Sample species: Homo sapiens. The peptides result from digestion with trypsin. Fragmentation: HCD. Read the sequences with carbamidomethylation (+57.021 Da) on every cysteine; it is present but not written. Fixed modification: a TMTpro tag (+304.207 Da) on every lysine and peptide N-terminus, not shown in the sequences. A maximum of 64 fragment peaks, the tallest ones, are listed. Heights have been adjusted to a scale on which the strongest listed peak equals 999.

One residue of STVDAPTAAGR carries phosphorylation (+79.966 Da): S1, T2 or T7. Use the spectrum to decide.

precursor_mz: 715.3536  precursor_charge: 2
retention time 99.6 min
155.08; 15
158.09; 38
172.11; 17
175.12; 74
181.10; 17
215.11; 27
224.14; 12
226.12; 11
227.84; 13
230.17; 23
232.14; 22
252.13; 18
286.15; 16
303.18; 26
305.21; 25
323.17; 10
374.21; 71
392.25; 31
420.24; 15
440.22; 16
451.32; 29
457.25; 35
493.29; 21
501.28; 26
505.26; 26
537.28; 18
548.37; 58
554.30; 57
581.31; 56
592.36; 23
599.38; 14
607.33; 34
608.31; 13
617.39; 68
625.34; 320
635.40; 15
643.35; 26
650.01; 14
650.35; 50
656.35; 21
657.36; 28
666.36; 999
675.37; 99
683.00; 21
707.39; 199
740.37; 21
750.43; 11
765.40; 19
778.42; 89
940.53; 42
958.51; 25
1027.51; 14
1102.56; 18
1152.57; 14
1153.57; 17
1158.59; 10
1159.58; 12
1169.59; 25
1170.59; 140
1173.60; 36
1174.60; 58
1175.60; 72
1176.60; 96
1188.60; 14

Localization to T7 is in line with b3 at 592.36, b4 at 707.39 and b5 at 778.42; localization to T2 is not. When tested against b1 at 392.25, b4 at 707.39 and b5 at 778.42, the placement at T7 holds and the placement at S1 does not. The peptide is STVDAPT[Phospho]AAGR; the site is T7.

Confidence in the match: almost certain
Assigned peaks: 158.09 y1-17, 175.12 y1, 215.11 y2-17, 232.14 y2, 286.15 y3-17, 303.18 y3, 305.21 cleaved tag, 374.21 y4, 392.25 b1, 457.25 y5-98, 493.29 b2, 554.30 y6-98, 592.36 b3, 625.34 y7-98, 666.36 precursor-98^2, 707.39 b4, 740.37 y8-98, 750.43 a5, 778.42 b5, 958.51 b7-98